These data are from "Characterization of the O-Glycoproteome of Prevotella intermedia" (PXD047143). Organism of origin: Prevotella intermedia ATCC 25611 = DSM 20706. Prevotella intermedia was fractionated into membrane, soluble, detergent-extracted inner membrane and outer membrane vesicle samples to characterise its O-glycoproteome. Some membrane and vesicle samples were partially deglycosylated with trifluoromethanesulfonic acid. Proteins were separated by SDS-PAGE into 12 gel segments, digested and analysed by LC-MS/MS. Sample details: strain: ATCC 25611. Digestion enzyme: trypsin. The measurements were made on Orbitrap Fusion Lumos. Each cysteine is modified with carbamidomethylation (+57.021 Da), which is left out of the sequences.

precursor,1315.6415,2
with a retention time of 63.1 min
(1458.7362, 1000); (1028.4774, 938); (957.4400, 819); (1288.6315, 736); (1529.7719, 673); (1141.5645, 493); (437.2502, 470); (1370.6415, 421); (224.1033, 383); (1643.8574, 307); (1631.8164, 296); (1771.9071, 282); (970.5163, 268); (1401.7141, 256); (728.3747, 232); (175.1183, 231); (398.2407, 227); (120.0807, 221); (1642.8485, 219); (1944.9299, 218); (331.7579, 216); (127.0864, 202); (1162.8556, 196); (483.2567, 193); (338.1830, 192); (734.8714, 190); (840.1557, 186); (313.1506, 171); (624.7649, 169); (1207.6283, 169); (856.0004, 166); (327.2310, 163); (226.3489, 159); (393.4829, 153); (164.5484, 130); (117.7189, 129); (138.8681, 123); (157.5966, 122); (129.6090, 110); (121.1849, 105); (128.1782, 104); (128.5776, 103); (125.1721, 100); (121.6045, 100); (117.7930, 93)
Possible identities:
- GPSALGFGGDELAGLFIAGNSFDYVR, 0.99
Mods: none
Monoisotopic mass: 2629.2813 Da
Error: -4.9 ppm
Matched intensity: 61%
Measured neutral mass: 2629.268 Da
Peak labels:
m/z 175.12: y1
m/z 437.25: y3
m/z 957.44: y8
m/z 1028.48: y9
m/z 1141.56: y10
m/z 1288.63: y11
m/z 1401.71: y12
m/z 1458.74: y13
m/z 1529.77: y14
m/z 1642.85: y15
m/z 1771.91: y16
m/z 313.15: b4
m/z 483.26: b6
m/z 224.10: b3-H2O
m/z 127.09: a2
m/z 120.08: imm(F)
m/z 1643.86: y15 iso1